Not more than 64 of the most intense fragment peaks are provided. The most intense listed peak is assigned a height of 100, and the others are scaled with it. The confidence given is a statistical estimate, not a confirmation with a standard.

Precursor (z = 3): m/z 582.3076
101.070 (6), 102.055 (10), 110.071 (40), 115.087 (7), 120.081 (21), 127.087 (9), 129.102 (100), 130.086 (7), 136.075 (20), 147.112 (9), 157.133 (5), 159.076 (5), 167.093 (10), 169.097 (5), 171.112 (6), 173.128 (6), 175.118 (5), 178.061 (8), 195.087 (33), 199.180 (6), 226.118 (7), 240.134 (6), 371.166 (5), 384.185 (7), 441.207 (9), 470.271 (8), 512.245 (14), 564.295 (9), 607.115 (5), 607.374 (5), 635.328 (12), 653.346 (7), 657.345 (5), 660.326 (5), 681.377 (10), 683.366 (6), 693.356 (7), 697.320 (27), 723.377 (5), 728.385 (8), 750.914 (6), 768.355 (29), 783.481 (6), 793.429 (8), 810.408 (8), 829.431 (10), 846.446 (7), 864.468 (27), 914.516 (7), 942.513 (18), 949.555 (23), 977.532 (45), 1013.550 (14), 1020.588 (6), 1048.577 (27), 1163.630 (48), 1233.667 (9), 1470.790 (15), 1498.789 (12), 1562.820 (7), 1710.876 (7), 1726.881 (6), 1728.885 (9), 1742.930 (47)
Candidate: GHGKKVADALANAAGHLD - 99%
Modified residues: none
Formula: C74H121N25O24
Monoisotopic mass: 1743.9016 Da
Bonds covered: 11 of 17
Measured neutral mass: 1743.901 Da
Interpreted peaks:
101.070 6 n/a
102.055 10 n/a
110.071 40 H immonium
115.087 7 n/a
120.081 21 n/a
127.087 9 n/a
129.102 100 n/a
130.086 7 n/a
136.075 20 n/a
147.112 9 n/a
157.133 5 n/a
159.076 5 n/a
167.093 10 a2
169.097 5 n/a
171.112 6 n/a
173.128 6 n/a
175.118 5 n/a
178.061 8 n/a
195.087 33 b2
199.180 6 n/a
226.118 7 n/a
240.134 6 n/a
371.166 5 n/a
384.185 7 y3
441.207 9 y4
470.271 8 n/a
512.245 14 y5
564.295 9 n/a
607.115 5 n/a
607.374 5 b6
635.328 12 n/a
653.346 7 n/a
657.345 5 n/a
660.326 5 n/a
681.377 10 b15²⁺
683.366 6 y14²⁺
693.356 7 n/a
697.320 27 y7
723.377 5 n/a
728.385 8 n/a
750.914 6 n/a
768.355 29 y8
783.481 6 n/a
793.429 8 b8
810.408 8 n/a
829.431 10 n/a
846.446 7 b9-H2O
864.468 27 b9
914.516 7 n/a
942.513 18 n/a
949.555 23 n/a
977.532 45 n/a
1013.550 14 n/a
1020.588 6 a11
1048.577 27 b11
1163.630 48 n/a
1233.667 9 b13
1470.790 15 a16
1498.789 12 b16
1562.820 7 n/a
1710.876 7 n/a
1726.881 6 n/a
1728.885 9 n/a
1742.930 47 n/a

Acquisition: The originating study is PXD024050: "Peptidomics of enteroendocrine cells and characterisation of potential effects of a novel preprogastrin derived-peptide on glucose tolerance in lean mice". The sample was prepared from Mus musculus. The workflow contained no protease digestion step. Tandem mass spectra were obtained on Q Exactive.